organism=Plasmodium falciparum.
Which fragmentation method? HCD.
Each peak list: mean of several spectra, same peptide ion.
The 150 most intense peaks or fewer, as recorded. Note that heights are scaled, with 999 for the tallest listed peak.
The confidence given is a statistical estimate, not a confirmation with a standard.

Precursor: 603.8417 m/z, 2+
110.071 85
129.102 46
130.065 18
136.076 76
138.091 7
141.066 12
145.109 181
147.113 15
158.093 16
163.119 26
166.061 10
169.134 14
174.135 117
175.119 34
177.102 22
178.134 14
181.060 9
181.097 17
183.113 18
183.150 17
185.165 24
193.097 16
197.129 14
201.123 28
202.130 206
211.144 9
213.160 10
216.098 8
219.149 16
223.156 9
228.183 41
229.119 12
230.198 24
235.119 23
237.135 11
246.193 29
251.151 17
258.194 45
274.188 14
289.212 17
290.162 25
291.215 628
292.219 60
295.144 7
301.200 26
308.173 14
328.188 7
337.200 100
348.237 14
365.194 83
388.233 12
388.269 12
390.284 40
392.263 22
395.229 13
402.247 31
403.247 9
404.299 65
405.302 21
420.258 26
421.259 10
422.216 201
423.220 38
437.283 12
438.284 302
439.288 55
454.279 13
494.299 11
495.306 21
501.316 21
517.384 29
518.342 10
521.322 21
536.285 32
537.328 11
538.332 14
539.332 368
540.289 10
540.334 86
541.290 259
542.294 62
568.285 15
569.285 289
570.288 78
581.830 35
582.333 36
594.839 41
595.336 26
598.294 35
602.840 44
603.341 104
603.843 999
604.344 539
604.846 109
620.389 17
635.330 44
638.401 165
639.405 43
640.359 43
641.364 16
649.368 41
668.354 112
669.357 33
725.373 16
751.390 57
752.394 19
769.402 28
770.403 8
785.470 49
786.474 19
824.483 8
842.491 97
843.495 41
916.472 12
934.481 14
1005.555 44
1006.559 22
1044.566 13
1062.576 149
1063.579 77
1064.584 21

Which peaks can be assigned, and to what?
136.076 imm(Y)
145.109 whole tag
174.135 a1
183.113 int(VT-H2O)
201.123 int(VT)
202.130 b1
274.188 y1-NH3
291.215 y1
292.219 y1 iso1
337.200 a2
365.194 b2
422.216 b3
423.220 b3 iso1
438.284 y2
439.288 y2 iso1
521.322 y3-H2O
539.332 y3
540.334 y3 iso1
541.290 a4
542.294 a4 iso1
569.285 b4
570.288 b4 iso1
594.839 p-H2O++
595.336 p-H2O++ iso1
603.843 p++
604.344 p++ iso1
604.846 p++ iso2
620.389 y4-H2O
638.401 y4
639.405 y4 iso1
640.359 a5
641.364 a5 iso1
668.354 b5
669.357 b5 iso1
751.390 b6-H2O
752.394 b6-H2O iso1
769.402 b6
770.403 b6 iso1
785.470 y5
786.474 y5 iso1
824.483 y6-H2O
842.491 y6
843.495 y6 iso1
916.472 b7
1005.555 y7
1006.559 y7 iso1

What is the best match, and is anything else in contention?
1. (+144.10)-GYGFVTFK(+144.10) [almost certain, 99%]

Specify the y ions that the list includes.
y1, y2, y3, y4, y5, y6 and y7.

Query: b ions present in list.
b1, b2, b3, b4, b5, b6 and b7.

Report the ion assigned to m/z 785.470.
Assignment for m/z 785.470: y5, i.e. the last 5 residues (FVTFK), charge 1+.